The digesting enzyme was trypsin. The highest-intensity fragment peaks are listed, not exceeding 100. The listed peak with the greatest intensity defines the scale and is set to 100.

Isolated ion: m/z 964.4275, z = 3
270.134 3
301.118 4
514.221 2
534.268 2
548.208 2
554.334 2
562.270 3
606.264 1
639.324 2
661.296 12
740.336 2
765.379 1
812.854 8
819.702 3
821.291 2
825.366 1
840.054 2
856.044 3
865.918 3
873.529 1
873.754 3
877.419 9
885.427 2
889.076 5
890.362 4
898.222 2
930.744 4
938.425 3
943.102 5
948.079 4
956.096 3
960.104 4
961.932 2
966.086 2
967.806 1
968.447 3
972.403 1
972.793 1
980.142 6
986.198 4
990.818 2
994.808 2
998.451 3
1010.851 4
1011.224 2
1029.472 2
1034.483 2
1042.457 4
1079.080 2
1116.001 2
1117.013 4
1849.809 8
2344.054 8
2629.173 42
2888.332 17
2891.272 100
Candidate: FDPGMLYFAPQTWTSDDTDAAEREK (0.90)
Precursor error: -5.2 ppm; Matched intensity: 58%; Bond coverage: 6 of 24; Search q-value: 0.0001; Measured neutral mass: 2890.261 Da
Annotation: 548.208 (b5), 562.270 (PGMLY internal), 661.296 (b6), 812.854 (y14++), 1034.483 (y9), 1042.457 (b9), 1116.001 (y19++), 1849.809 (y16), 2344.054 (y20), 2629.173 (y23), 2891.272 (precursor)